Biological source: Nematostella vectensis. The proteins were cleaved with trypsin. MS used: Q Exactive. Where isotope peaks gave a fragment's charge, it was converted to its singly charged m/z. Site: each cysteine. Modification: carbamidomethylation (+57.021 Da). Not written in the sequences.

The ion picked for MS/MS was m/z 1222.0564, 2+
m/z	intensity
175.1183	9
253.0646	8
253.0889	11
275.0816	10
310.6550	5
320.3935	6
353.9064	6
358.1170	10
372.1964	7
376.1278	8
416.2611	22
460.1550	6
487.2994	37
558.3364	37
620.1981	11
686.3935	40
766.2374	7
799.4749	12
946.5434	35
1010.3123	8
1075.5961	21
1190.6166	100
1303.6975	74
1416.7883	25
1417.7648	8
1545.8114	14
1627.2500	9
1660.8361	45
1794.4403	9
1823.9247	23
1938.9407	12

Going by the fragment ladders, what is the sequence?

Precursor m/z 1222.0564, charge 2+, neutral mass 2442.098 Da.

From the C-terminus, the y series, with water plus one proton (19.018) as its origin:
y1 175.1183: +156.1005 = R
y3 416.2611: +241.1428 = maybe L/I + Q; order not shown
y4 487.2994: +71.0383 = A
y5 558.3364: +71.0370 = A
y6 686.3935: +128.0571 = Q
y7 799.4749: +113.0814 = L/I
y8 946.5434: +147.0685 = F
y9 1075.5961: +129.0527 = E
y10 1190.6166: +115.0205 = D
y11 1303.6975: +113.0809 = L/I
y12 1416.7883: +113.0908 = L/I
y13 1545.8114: +129.0231 = E
y14 1660.8361: +115.0247 = D
y16 1938.9407: +278.1046 = maybe D + Y, or F + M; order not shown
Subtract the last y ion from the whole peptide (MH+): 504.16 = a stretch that the mass alone does not identify

Stepping through the b ions from the N-terminus, beginning from a proton (1.007):
b2 275.0816: +274.0743 = maybe C(+57.02) + N; order not shown
b3 376.1278: +101.0462 = T
b5 620.1981: +244.0703 = maybe D + E, or M(+15.99) + P; order not shown

Across the two ladders, b 376.1278 to the complement of y 1938.9407: 129.04 = E
Across the two ladders, b 620.1981 to the complement of y 1938.9407: 115.03 = D
Across the two ladders, b 620.1981 to the complement of y 1660.8361: 163.08 = Y

The steps fix <274.0743>TEDYDELLDEFLQAA<241.1428>R, where a mass stands for residues that they leave open. Read L as L or I.

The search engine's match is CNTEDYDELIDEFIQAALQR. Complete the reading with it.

- C(cam)N: calculated 274.074, observed 274.0743
- LQ: calculated 241.143, observed 241.1428
Whole peptide: calculated 2442.101 Da, measured 2442.098.

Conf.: 99%
Marked peaks: y10 (1190.6166); y11 (1303.6975); y14 (1660.8361); y6 (686.3935); y5 (558.3364); y4 (487.2994); y8 (946.5434); y12 (1416.7883); y15 (1823.9247); y3 (416.2611); y9 (1075.5961); y13 (1545.8114); y7 (799.4749); y16 (1938.9407); b5 (620.1981); b2 (275.0816); b3-18 (358.1170); y1 (175.1183); b8-17 (1010.3123); b3 (376.1278); b6-17 (766.2374)